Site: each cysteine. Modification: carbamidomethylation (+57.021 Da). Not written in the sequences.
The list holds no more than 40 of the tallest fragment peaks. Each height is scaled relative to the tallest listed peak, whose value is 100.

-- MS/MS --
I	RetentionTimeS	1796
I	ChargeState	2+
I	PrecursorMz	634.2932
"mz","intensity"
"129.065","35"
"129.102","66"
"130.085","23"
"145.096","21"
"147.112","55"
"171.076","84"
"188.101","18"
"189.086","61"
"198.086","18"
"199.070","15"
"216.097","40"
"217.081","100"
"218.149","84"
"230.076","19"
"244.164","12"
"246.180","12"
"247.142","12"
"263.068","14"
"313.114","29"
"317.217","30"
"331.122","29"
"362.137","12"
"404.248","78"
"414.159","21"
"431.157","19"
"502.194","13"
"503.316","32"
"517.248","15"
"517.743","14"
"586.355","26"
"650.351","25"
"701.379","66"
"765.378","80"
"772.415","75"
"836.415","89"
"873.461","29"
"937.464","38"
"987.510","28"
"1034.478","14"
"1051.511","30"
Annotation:
y1-H2O	129.10
y1-NH3	130.09
y1	147.11
internal NT-CO	188.10
a2	189.09
internal NT-H2O	198.09
b2-H2O	199.07
internal NT	216.10
b2	217.08
y2	218.15
internal DN	230.08
internal DM[Oxidation]	263.07
b3-H2O	313.11
y3	317.22
b3	331.12
internal DM[Oxidation]V	362.14
y4	404.25
b4-H2O	414.16
y5	503.32
y10-H2O++	517.25
y10-NH3++	517.74
y6-CH4SO	586.36
y6	650.35
y7-CH4SO	701.38
y7	765.38
y8-CH4SO	772.42
y8	836.42
y9-CH4SO	873.46
y9	937.46
y10-CH4SO	987.51
y10-NH3	1034.48
y10	1051.51
ID: TDNTADM[Oxidation]VSVAK
Confidence: near certain
Other possibilities: n/a
Precursor error: -3.4 ppm; Share of listed intensity explained: 86%; Cleavages seen: 10 of 11; From protein: GPR139 (MEDL_64786, A0A8S3VDY2); Position in protein: 21-32; Species: Mytilus edulis; Precursor neutral mass: 1266.572 Da; Order not shown by the fragments: T1-D2

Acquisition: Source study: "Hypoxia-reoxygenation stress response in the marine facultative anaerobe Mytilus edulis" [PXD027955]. Source organism: Mytilus edulis. The study tests how isolated mitochondria of the blue mussel respond to acute hypoxia-reoxygenation stress (10 min anoxia then 15 min reoxygenation) compared with normoxic controls. Enriched mitochondrial phosphoproteins were analysed by label-free LC-MS/MS in five biological replicates per condition. Recorded for this sample: material: digestive gland mitochondria; extract: phosphoprotein enrichment; treatment: hypoxia-reoxygenation (10 min anoxia, 15 min reoxygenation). Digested with trypsin. Measured on Q Exactive.